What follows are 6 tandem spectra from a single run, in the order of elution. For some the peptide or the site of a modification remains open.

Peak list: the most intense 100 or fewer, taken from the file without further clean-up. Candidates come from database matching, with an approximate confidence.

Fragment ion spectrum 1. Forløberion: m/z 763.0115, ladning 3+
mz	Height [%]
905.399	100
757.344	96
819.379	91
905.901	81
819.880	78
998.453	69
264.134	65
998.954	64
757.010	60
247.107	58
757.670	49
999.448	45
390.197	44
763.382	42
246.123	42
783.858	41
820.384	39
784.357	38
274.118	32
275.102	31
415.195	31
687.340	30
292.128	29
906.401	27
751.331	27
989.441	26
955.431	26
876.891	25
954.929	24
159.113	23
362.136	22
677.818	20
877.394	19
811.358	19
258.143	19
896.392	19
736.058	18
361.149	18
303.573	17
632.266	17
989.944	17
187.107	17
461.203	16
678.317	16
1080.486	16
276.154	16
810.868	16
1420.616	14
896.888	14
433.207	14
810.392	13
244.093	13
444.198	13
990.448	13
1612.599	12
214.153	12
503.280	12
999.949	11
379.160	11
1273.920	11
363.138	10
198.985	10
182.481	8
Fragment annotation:
int(SV-CO): 159.11
int(SV): 187.11
int(NE): 244.09
y2-H2O: 258.14
a2: 264.13
b2-H2O: 274.12
b2-NH3: 275.10
y2: 276.15
b2: 292.13
b3-H2O: 361.15
b3-NH3: 362.14
b3-NH3 isotope: 363.14
b3: 379.16
y3: 390.20
b4-NH3: 461.20
y4: 503.28
b6-H2O: 632.27
y10²⁺: 677.82
y10²⁺ isotope: 678.32
y5-H2O: 687.34
precursor-H2O³⁺: 757.01
precursor-H2O³⁺ isotope: 757.34
y12²⁺: 783.86
y12²⁺ isotope: 784.36
y13-NH3²⁺: 810.87
y13²⁺: 819.38
y13²⁺ isotope: 819.88
y13²⁺ 2nd isotope: 820.38
y14²⁺: 876.89
y14²⁺ isotope: 877.39
y15-H2O²⁺: 896.39
y15-H2O²⁺ isotope: 896.89
y15²⁺: 905.40
y15²⁺ isotope: 905.90
y15²⁺ 2nd isotope: 906.40
y16²⁺: 954.93
y16²⁺ isotope: 955.43
y17-H2O²⁺: 989.44
y17-H2O²⁺ isotope: 989.94
y17-H2O²⁺ 2nd isotope: 990.45
y17²⁺: 998.45
y17²⁺ isotope: 998.95
y17²⁺ 2nd isotope: 999.45
y17²⁺ 3rd isotope: 999.95
Proposed peptide: QYSVGDAPDYDRSQW[+15.9949]LNEK
How sure: moderate
Neutral mass: 2286.013 Da

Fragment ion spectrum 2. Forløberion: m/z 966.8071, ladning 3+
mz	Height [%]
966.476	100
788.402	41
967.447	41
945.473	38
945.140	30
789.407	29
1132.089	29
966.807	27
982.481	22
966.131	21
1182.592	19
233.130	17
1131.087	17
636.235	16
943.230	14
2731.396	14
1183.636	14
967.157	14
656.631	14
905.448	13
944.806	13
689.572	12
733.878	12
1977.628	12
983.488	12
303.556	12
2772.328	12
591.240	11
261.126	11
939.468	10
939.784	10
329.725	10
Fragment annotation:
a2: 233.13
b2: 261.13
b5: 636.24
y16²⁺: 733.88
y8: 788.40
y8 isotope: 789.41
precursor-CH4SO³⁺: 944.81
precursor-CH4SO³⁺ isotope: 945.14
precursor-CH4SO³⁺ 2nd isotope: 945.47
precursor³⁺: 966.13
y10: 982.48
y10 isotope: 983.49
y23²⁺: 1131.09
y12: 1182.59
y27-H2O: 2731.40
Proposed peptide: M[+15.9949]LEMDPQKVNIN[+0.9840]GGAVSLGHPIGMSGAR with an M+2 precursor
How sure: low
Neutral mass: 2897.399 Da (M+2 peak)

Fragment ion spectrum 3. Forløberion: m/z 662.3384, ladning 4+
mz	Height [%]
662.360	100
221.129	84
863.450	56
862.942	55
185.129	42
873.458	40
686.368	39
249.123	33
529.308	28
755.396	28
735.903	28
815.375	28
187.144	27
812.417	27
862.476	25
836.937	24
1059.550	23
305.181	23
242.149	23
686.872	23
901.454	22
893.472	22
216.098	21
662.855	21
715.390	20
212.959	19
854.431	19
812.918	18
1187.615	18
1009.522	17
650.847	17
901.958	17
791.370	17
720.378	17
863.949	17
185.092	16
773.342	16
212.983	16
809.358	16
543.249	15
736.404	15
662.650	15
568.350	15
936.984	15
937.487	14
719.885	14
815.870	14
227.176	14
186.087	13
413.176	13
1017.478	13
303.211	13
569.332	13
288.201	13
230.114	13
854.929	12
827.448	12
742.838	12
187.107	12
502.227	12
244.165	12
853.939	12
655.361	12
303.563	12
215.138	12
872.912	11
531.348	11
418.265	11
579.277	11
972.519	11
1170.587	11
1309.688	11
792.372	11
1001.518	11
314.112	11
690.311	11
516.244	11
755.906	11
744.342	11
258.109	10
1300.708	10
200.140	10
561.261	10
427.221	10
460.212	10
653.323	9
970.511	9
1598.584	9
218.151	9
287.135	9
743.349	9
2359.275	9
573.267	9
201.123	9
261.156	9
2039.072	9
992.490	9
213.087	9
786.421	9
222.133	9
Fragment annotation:
y2-H2O: 200.14
y2-NH3: 201.12
y2: 218.15
a2: 221.13
a2 isotope: 222.13
b2: 249.12
int(TNA): 287.14
y3: 305.18
y4: 418.27
y5: 531.35
b5-H2O: 561.26
b5: 579.28
y11²⁺: 655.36
b6-H2O: 690.31
y12²⁺: 719.89
y13²⁺: 755.40
b7-H2O: 791.37
b7-H2O isotope: 792.37
b7: 809.36
y14²⁺: 812.42
y14²⁺ isotope: 812.92
y15-H2O²⁺: 853.94
y15-NH3²⁺: 854.43
y15-NH3²⁺ isotope: 854.93
y7-H2O: 862.48
y15²⁺: 862.94
y15²⁺ isotope: 863.45
y15²⁺ 2nd isotope: 863.95
y8-NH3: 992.49
y8: 1009.52
y11: 1309.69
Proposed peptide: TFTTQETITNAETAKEW[+15.9949]FLLSAK
How sure: moderate
Neutral mass: 2645.324 Da

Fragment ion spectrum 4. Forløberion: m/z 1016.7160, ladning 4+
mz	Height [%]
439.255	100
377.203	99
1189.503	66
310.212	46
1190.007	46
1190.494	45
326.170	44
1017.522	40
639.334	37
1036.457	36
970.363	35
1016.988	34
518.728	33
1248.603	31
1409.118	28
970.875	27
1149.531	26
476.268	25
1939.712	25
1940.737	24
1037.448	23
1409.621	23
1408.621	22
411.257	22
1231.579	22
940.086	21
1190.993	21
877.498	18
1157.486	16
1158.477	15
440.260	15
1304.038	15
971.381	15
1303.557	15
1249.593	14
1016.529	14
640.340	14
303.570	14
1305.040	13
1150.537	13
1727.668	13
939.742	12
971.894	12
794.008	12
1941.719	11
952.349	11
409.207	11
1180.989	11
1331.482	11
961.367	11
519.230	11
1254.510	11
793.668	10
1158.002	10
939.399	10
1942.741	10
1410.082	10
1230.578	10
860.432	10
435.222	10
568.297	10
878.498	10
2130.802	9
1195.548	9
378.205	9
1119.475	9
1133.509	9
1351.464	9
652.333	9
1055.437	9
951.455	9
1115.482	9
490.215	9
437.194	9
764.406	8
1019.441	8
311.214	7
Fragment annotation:
int(LVP): 310.21
int(LVP) isotope: 311.21
int(VEP): 326.17
y3: 377.20
y3 isotope: 378.21
b4: 435.22
int(PIVE): 439.26
int(PIVE) isotope: 440.26
y4: 476.27
y5: 639.33
y5 isotope: 640.34
y24³⁺: 939.40
y24³⁺ isotope: 939.74
y16-H2O²⁺: 961.37
y16²⁺: 970.36
b9-NH3: 1019.44
b9: 1036.46
y8: 1055.44
b10: 1149.53
b10 isotope: 1150.54
y20-NH3²⁺: 1180.99
y20²⁺: 1189.50
y20²⁺ isotope: 1190.01
b11-H2O: 1230.58
b11-NH3: 1231.58
b11: 1248.60
y22²⁺: 1303.56
y24²⁺: 1408.62
y24²⁺ isotope: 1409.12
y24²⁺ 2nd isotope: 1409.62
y14: 1727.67
y16: 1939.71
Proposed peptide: YASIC[+71.0371]QQNGLVPIVEPEVIPDGSHDM[+15.9949]EHC[+47.9847]QYVTEK
How sure: very low
Neutral mass: 4062.835 Da

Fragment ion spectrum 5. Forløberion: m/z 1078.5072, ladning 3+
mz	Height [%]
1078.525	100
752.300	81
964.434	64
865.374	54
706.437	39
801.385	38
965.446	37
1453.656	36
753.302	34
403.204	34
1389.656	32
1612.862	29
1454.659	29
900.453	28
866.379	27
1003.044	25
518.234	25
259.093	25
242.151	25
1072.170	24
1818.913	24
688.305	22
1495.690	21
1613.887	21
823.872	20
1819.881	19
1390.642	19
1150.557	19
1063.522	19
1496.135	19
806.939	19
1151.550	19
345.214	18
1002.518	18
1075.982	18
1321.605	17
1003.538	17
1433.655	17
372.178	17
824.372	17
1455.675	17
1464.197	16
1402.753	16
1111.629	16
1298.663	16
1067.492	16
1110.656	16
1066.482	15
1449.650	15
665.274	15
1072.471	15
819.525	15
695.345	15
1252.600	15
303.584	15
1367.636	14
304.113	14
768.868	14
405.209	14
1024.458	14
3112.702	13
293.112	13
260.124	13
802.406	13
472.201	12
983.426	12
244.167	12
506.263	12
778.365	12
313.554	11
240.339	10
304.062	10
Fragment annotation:
b2: 242.15
int(SDT): 304.11
int(EEI): 372.18
y3: 403.20
b3: 405.21
y4: 518.23
y5: 665.27
y6-CH4SO: 688.31
y6: 752.30
y6 isotope: 753.30
b12²⁺: 768.87
y7-CH4SO: 801.39
b13-H2O²⁺: 823.87
b13-H2O²⁺ isotope: 824.37
y7: 865.37
y7 isotope: 866.38
y8-CH4SO: 900.45
y8: 964.43
y8 isotope: 965.45
y9: 1063.52
b18-NH3²⁺: 1075.98
y10: 1150.56
y10 isotope: 1151.55
b10: 1321.61
y13-CH4SO: 1389.66
b11: 1449.65
y13: 1453.66
y13 isotope: 1454.66
Proposed peptide: QLYEEEIREMQSQISDTSVVLSM[+15.9949]DNNR with an M+3 precursor
How sure: very high
Chemical formula: C132H216N38O52S2 | Taxon: Bos taurus | Neutral mass: 3232.500 Da (M+3 peak)

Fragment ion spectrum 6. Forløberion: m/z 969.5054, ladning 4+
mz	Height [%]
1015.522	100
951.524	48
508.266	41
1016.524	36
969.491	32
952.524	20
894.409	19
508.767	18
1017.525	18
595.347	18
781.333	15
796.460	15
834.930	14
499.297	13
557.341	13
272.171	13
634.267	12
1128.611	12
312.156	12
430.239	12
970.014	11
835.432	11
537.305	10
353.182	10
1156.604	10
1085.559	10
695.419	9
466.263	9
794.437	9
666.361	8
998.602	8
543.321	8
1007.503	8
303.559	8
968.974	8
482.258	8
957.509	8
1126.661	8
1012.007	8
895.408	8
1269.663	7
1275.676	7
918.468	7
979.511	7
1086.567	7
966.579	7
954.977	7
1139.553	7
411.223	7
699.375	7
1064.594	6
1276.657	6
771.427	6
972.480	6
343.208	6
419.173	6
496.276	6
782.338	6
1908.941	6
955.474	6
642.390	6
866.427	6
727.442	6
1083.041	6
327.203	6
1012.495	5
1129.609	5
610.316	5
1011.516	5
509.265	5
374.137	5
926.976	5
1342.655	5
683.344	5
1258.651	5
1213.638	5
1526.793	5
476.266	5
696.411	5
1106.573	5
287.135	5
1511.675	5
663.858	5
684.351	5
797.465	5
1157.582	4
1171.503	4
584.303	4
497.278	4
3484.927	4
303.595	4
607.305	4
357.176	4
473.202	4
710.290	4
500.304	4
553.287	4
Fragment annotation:
y2: 272.17
int(PDV): 312.16
int(LNV): 327.20
y3: 343.21
int(ELN): 357.18
int(PM[+15.9949]E): 374.14
int(PDVV): 411.22
int(PFC[+71.0371]): 419.17
y4: 430.24
y9-CH4SO²⁺: 476.27
int(PDVVA): 482.26
b5: 496.28
y9²⁺: 508.27
y9²⁺ isotope: 508.77
y9²⁺ 2nd isotope: 509.27
y5: 543.32
b6: 595.35
int(PDVVAQ): 610.32
int(PFC[+71.0371]SQ): 634.27
y6: 642.39
y7: 771.43
int(PFC[+71.0371]SQF): 781.33
int(PFC[+71.0371]SQF) isotope: 782.34
b8: 794.44
y8: 918.47
y9-CH4SO: 951.52
y9-CH4SO isotope: 952.52
y16²⁺: 954.98
y16²⁺ isotope: 955.47
b9: 957.51
y17-CH4SO²⁺: 979.51
y17²⁺: 1011.52
y9: 1015.52
y9 isotope: 1016.52
y9 2nd isotope: 1017.53
b10: 1085.56
b10 isotope: 1086.57
y10: 1128.61
y10 isotope: 1129.61
b11-NH3: 1139.55
b11: 1156.60
y11-NH3: 1258.65
b12: 1269.66
y11: 1275.68
b15: 1526.79
y16: 1908.94
Proposed peptide: ALPDVVAQYQALGAELNVLPFC[+71.0371]SQFIPM[+15.9949]EVISAPR with an M+1 precursor
How sure: high
Chemical formula: C176H277N43O51S2 | Taxon: Bos taurus | Neutral mass: 3873.992 Da (M+1 peak)

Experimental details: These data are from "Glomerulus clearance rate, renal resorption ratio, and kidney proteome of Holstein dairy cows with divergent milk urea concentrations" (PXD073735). Biological source: Bos taurus. Recorded for this sample: strain: German Holstein; material: kidney cortex and medulla; medium: total mixed ration, 15% crude protein. Digest: trypsin. The peptides were measured on Q Exactive HF.